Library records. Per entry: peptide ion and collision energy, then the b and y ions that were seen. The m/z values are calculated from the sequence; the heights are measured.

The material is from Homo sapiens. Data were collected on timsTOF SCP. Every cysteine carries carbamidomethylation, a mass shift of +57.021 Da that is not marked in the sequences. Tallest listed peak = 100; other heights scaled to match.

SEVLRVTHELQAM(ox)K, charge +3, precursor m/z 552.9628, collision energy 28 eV
217.082 62 b2
342.706 49 b6++
393.229 82 b7++
429.234 10 b4
436.718 41 y7++
461.759 17 b8++
493.244 33 y4
526.280 71 b9++
582.822 56 b10++
585.336 33 b5
606.328 10 y5
646.852 100 b11++
671.369 22 y11++
682.370 54 b12++
684.404 39 b6
720.903 53 y12++
735.371 64 y6
755.888 43 b13++
785.424 44 y13++
785.452 21 b7
922.510 23 b8
973.477 22 y8
1051.553 39 b9

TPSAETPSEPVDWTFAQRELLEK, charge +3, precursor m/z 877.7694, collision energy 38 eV
486.219 77 b5
587.267 76 b6
617.843 94 y10++
710.883 69 y11++
900.395 18 b9
1023.021 100 y17++
1073.544 60 y18++
1138.066 38 y19++
1217.100 48 y21++

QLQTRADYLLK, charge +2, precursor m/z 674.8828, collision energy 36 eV
260.197 100 y2
373.281 63 y3
536.344 39 y4
813.421 45 b7
976.485 73 b8
1089.569 22 b9
1107.616 61 y9
1202.653 45 b10

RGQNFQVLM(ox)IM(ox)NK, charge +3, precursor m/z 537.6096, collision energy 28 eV
302.154 100 b5++
334.659 52 y5++
342.188 26 b3
391.201 55 y6++
408.191 86 y3
456.231 93 b4
521.275 62 y4
603.300 63 b5
668.311 55 y5
731.358 64 b6
781.395 34 y6
830.427 44 b7
880.463 54 y7
943.511 45 b8
1008.522 37 y8

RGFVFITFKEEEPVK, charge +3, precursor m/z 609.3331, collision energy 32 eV
304.171 40 b5++
343.234 57 y3
360.713 38 b6++
361.198 42 b3
429.732 63 y7++
460.267 77 b4
472.277 24 y4
503.266 42 y8++
548.819 22 b9++
553.790 33 y9++
601.319 43 y5
607.335 100 b5
610.332 59 y10++
613.340 9 b10++
677.861 84 b11++
720.419 34 b6
730.362 38 y6
742.383 57 b12++
790.909 30 b13++
821.467 34 b7
840.443 33 b14++
858.457 20 y7
968.535 15 b8
1005.525 32 y8
1106.573 19 y9

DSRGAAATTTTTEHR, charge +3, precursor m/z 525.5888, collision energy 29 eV
312.178 47 y2
322.162 69 y5++
517.249 100 b11++
542.268 29 y4
629.300 58 b7
643.316 77 y5
730.348 51 b8
744.363 48 y6
845.411 42 y7
932.443 17 b10

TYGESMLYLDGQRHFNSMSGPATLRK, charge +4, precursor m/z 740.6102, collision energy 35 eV
265.118 66 b2
669.255 13 b6
742.457 13 y7
801.420 83 y14++
826.380 31 b14++
829.489 38 y8
951.474 100 y17++
1008.016 54 y18++

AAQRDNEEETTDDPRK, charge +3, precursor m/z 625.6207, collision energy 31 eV
366.188 58 y6++
393.180 99 b7++
400.267 73 y3
630.321 47 y5
656.311 38 b6
731.368 34 y6
738.298 88 b13++
785.354 100 b7
832.416 45 y7
914.396 45 b8
961.458 33 y8

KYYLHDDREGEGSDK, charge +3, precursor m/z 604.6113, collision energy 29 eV
262.140 33 y2
292.166 57 b2
349.172 40 y3
406.193 74 y4
439.204 60 y8++
455.229 38 b3
468.217 38 b7++
496.718 60 y9++
546.267 42 b8++
554.231 35 y10++
568.313 47 b4
592.257 30 y6
622.761 77 y11++
679.303 33 y12++
703.820 35 b11++
705.372 25 b5
732.331 17 b12++
760.834 100 y13++
775.847 49 b13++
820.399 26 b6
833.361 39 b14++
842.366 43 y14++
877.401 31 y8
1107.455 61 y10
1244.514 25 y11
1357.598 20 y12

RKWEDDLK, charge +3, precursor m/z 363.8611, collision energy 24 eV
260.197 47 y2
285.203 97 b2
300.666 71 b4++
375.224 53 y3
415.693 42 b6++
490.251 84 y4
600.325 67 b4
619.293 57 y5
715.352 77 b5
805.373 91 y6
830.379 100 b6
933.468 48 y7